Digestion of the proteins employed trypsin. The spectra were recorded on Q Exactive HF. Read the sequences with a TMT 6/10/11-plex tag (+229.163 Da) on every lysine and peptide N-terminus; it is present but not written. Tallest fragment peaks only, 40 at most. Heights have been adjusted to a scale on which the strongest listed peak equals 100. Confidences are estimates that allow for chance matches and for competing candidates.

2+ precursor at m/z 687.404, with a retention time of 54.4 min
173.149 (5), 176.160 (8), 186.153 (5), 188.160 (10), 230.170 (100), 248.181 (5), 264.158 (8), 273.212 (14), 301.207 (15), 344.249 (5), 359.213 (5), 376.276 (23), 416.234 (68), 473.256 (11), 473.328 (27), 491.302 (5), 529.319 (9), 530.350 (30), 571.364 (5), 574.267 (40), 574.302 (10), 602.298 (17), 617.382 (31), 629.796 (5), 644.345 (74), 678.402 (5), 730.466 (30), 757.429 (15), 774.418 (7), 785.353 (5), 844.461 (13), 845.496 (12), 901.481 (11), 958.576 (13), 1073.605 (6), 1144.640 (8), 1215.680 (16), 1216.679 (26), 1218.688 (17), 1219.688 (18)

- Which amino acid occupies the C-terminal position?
  K, that is, lysine.

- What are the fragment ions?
  376.276 (y1), 473.328 (y2), 530.350 (y3), 617.382 (y4), 730.466 (y5), 845.496 (y6), 958.576 (y7), 1073.605 (y8), 301.207 (b1), 416.234 (b2), 529.319 (b3), 644.345 (b4), 757.429 (b5), 844.461 (b6), 901.481 (b7), 273.212 (a1), 678.402 (parent-H2O++), 230.170 (cleaved tag)

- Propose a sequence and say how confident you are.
  ADIDISGPK
Assignment confidence: 99%
Lower-ranked matches: -

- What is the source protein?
  AHNAK nucleoprotein (AHNAK, A0A3Q2HJF2), residues 904 to 912.

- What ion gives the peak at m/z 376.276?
  The identity of the m/z 376.276 peak is y1: the last residue (K), charge 1+.